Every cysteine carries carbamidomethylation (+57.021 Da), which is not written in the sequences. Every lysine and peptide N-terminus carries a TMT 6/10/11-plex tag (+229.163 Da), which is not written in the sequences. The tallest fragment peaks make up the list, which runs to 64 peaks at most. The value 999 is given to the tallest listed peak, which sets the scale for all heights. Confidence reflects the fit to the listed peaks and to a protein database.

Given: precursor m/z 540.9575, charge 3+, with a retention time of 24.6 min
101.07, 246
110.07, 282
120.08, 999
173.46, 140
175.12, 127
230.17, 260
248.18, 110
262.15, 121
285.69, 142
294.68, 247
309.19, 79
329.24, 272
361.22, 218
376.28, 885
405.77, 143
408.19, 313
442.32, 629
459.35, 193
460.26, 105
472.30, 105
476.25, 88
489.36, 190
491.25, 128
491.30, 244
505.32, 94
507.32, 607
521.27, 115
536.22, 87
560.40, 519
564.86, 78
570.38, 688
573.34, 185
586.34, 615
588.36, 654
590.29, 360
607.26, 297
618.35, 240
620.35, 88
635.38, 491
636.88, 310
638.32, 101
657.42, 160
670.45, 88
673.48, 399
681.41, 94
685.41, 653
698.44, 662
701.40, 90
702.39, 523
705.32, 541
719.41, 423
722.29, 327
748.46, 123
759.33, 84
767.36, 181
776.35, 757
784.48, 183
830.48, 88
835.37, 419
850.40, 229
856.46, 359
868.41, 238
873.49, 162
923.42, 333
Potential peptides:
1. VLQQFADNDVSR, probability 0.99
Molecular formula: C67[13C]4H114N19[15N]O23
Mass error: +2.2 ppm
From protein: Peroxisomal multifunctional enzyme type 2 (HSD17B4, P51659)
Protein positions: 544-555
Taxon: Homo sapiens
Residues the ladder does not order: none
Ions assigned:
101.07, 246 [Imm-Q]
110.07, 282 [unknown]
120.08, 999 [Imm-F]
173.46, 140 [unknown]
175.12, 127 [y1+]
230.17, 260 [intact tag]
248.18, 110 [unknown]
262.15, 121 [y2+]
285.69, 142 [unknown]
294.68, 247 [unknown]
309.19, 79 [unknown]
329.24, 272 [b1+]
361.22, 218 [y3+]
376.28, 885 [unknown]
405.77, 143 [unknown]
408.19, 313 [unknown]
442.32, 629 [b2+]
459.35, 193 [unknown]
460.26, 105 [unknown]
472.30, 105 [unknown]
476.25, 88 [y4+]
489.36, 190 [unknown]
491.25, 128 [unknown]
491.30, 244 [unknown]
505.32, 94 [unknown]
507.32, 607 [unknown]
521.27, 115 [unknown]
536.22, 87 [unknown]
560.40, 519 [unknown]
564.86, 78 [unknown]
570.38, 688 [b3+]
573.34, 185 [unknown]
586.34, 615 [unknown]
588.36, 654 [unknown]
590.29, 360 [y5+]
607.26, 297 [unknown]
618.35, 240 [unknown]
620.35, 88 [unknown]
635.38, 491 [unknown]
636.88, 310 [unknown]
638.32, 101 [unknown]
657.42, 160 [unknown]
670.45, 88 [a4+]
673.48, 399 [unknown]
681.41, 94 [b4-NH3+]
685.41, 653 [unknown]
698.44, 662 [b4+]
701.40, 90 [unknown]
702.39, 523 [unknown]
705.32, 541 [y6+]
719.41, 423 [unknown]
722.29, 327 [unknown]
748.46, 123 [unknown]
759.33, 84 [y7-NH3+]
767.36, 181 [unknown]
776.35, 757 [y7+]
784.48, 183 [unknown]
830.48, 88 [unknown]
835.37, 419 [unknown]
850.40, 229 [unknown]
856.46, 359 [unknown]
868.41, 238 [unknown]
873.49, 162 [unknown]
923.42, 333 [y8+]
Probable co-eluting peptide: IENVVLDANCSR (3+, m/z 540.29): b2+ = 472.30, y4+ = 536.22, b3+ = 586.34, y5+ = 607.26, b4+ = 685.41, y6+ = 722.29, b5+ = 784.48, y7+ = 835.37

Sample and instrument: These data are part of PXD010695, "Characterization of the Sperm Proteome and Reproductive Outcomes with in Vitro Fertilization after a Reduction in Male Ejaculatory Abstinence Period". Organism of origin: Homo sapiens. Experimental condition: material: sperm from semen; clinical group: normal. Protease for the digest: trypsin. Spectra were acquired by HCD fragmentation; the instrument was Orbitrap Fusion.